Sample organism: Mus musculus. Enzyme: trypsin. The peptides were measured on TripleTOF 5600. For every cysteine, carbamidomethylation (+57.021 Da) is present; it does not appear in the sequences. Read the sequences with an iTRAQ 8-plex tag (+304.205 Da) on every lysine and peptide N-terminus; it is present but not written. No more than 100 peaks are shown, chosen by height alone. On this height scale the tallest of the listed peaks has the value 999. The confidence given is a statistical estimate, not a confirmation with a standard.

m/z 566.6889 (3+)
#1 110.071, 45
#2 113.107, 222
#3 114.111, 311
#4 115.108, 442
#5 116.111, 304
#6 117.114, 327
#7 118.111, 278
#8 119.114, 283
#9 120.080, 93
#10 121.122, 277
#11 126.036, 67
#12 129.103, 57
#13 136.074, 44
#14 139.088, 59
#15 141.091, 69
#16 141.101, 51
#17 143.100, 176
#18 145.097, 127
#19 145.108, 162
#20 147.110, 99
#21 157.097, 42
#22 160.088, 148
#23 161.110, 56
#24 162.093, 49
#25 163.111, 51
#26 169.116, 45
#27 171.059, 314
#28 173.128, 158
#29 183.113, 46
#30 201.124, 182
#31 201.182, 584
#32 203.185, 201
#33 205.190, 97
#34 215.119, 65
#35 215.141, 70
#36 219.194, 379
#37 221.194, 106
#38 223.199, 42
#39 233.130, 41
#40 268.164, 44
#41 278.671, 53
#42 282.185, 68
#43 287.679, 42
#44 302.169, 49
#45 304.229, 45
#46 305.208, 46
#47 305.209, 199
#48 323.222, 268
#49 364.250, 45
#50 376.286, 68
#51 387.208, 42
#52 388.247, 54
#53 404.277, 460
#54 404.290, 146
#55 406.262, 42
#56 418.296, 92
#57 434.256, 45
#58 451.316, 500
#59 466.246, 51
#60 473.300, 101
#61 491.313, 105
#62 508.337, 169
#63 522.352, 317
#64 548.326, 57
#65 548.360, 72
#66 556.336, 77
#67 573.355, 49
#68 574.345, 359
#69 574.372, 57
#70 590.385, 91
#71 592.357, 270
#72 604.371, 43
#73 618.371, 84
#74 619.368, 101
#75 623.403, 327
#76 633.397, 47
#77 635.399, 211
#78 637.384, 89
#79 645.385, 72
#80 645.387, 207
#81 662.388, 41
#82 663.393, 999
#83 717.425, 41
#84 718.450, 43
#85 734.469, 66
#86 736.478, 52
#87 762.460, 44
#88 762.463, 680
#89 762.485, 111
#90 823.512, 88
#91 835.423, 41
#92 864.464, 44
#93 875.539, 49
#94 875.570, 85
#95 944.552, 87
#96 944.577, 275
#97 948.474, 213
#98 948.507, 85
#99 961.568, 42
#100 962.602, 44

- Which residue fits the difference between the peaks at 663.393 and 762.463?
  The gap is 99.070, which matches valine (V), residue mass 99.068.

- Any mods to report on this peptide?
  No.

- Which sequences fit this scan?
  VSTAVLSITAK
How sure: 0.99

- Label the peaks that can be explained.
  663.393 is b4; 762.463 is b5; 451.316 is y1; 404.277 is b1; 115.108 is tag reporter; 574.345 is b3-H2O; 117.114 is tag reporter; 623.403 is y3; 522.352 is y2; 114.111 is tag reporter; 116.111 is tag reporter; 119.114 is tag reporter; 118.111 is tag reporter; 121.122 is tag reporter; 944.577 is b7-H2O; 592.357 is b3; 113.107 is tag reporter; 635.399 is a4; 645.387 is b4-H2O; 305.209 is cleaved tag; 491.313 is b2; 473.300 is b2-H2O; 823.512 is y5; 376.286 is a1; 734.469 is a5; 736.478 is y4; 875.539 is b6; 302.169 is internal SIT; 604.371 is y9 2+

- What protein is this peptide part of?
  26S proteasome non-ATPase regulatory subunit 1 (Psmd1, Q3TXS7), residues 828 to 838.

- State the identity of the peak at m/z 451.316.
  m/z: 451.316 | Ion: y1 | Description: the last residue (K), charge 1+

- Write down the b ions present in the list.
  b1, b2, b3, b4, b5 and b6.

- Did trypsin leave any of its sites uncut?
  Zero.